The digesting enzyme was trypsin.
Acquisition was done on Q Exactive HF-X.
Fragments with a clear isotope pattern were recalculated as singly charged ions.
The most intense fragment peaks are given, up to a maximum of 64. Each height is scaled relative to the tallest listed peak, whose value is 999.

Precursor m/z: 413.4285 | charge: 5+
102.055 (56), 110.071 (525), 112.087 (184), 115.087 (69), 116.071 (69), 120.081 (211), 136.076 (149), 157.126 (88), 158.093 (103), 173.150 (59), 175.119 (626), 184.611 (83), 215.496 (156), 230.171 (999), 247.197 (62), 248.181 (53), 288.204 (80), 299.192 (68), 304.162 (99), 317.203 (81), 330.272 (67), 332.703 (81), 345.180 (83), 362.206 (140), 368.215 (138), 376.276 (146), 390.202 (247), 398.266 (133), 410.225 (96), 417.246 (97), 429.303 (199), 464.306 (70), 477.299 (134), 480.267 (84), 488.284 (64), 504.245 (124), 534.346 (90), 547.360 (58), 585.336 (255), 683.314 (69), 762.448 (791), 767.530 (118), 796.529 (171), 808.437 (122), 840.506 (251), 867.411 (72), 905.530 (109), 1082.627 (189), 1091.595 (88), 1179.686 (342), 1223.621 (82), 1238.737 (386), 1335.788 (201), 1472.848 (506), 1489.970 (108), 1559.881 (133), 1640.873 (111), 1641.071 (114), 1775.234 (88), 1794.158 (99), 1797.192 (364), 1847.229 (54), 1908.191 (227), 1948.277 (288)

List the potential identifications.
* [+229.1629]-C[+57.0215]NSHRPELVRPALER | 99%

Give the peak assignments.
102.055 imm(E), 110.071 imm(H), 112.087 imm(R-NH3), 158.093 y1-NH3+, 175.119 y1+, 230.171 cleaved tag, 304.162 y2+, 362.206 a1+, 390.202 b1+, 417.246 y3+, 477.299 y8++, 488.284 y4+, 504.245 b2+, 585.336 y5+, 840.506 y7+, 867.411 b5-NH3+, 1082.627 y9+, 1179.686 y10+, 1223.621 b8+, 1335.788 y11+, 1472.848 y12+, 1559.881 y13+

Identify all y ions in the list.
y1, y2, y3, y4, y5, y7, y8, y9, y10, y11, y12 and y13.

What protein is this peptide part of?
Aldo-keto reductase family 1 member C1 (AKR1C1, Q04828), residues 87 to 101.